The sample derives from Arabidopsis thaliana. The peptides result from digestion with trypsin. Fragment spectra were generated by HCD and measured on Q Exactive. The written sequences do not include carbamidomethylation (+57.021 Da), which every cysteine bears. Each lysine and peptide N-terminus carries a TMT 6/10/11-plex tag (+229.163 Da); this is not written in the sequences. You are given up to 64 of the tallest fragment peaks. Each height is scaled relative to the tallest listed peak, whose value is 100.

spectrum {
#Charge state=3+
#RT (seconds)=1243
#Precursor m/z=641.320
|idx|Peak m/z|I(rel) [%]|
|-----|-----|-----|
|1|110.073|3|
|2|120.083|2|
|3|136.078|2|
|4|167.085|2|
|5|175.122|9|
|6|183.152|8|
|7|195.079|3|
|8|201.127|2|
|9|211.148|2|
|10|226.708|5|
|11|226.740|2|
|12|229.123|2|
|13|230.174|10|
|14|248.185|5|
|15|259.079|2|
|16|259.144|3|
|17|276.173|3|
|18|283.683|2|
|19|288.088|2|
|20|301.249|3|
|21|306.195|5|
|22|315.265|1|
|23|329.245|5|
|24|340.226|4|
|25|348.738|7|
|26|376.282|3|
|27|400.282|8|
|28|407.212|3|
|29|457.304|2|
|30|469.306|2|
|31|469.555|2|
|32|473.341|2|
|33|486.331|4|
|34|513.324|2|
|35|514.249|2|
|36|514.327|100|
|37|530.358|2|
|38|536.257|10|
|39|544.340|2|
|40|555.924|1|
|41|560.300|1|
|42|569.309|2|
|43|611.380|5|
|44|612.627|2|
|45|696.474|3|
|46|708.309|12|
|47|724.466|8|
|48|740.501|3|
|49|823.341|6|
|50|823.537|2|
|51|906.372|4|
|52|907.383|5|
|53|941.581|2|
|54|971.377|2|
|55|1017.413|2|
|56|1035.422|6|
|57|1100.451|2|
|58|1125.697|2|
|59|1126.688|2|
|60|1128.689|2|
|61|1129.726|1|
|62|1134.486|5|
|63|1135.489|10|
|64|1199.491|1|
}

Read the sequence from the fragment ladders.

With m/z 641.320 and charge 3+, the precursor has a neutral mass of 1920.938 Da.

Stepping through the y ions from the C-terminus, beginning from water plus a proton (19.018):
y1 175.122: +156.104 = R
y2 276.173: +101.051 = T
y3 407.212: +131.039 = M
y4 536.257: +129.045 = E
y6 708.309: +172.052 = a gap that may be D + G (this step gives no order)
y7 823.341: +115.032 = D
The whole peptide (MH+) lies 1098.60 above the last y ion, matching an open gap

From the N-terminus, the b series, with one proton (1.007) as its origin:
b1 329.245: +328.238 = V with the terminal +229.16
b2 400.282: +71.037 = A
b3 514.327: +114.045 = N
b4 611.380: +97.053 = P
b5 724.466: +113.086 = L/I
b6 823.537: +99.071 = V

Across the two ladders, b 823.537 to the complement of y 823.341: 276.07 = a gap that may be E + M(+15.99) (this step gives no order)

Sequence with mass gaps: VANPLV(276.07 Da)D(172.052 Da)EMTR. Any L could be I.

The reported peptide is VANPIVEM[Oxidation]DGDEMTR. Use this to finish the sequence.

EM[Oxidation] accounts for the 276.07 gap (calc. 276.078).
GD accounts for the 172.052 gap (calc. 172.048).
Calculated mass 1920.912 Da; observed 1920.938 Da.

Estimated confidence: 0.99
Labelled peaks: 514.327 b3; 708.309 y6; 230.174 intact tag; 536.257 y4; 175.122 y1; 724.466 b5; 400.282 b2; 183.152 int. PI-CO; 823.341 y7; 1035.422 y9-CH4SO; 1134.486 y10-CH4SO; 329.245 b1; 611.380 b4; 486.331 a3; 906.372 y8-CH4SO; 407.212 y3; 696.474 a5; 301.249 a1; 259.144 y2-NH3; 276.173 y2; 823.537 b6; 201.127 int. VE-CO; 229.123 int. VE; 211.148 int. PI; 288.088 int. DGD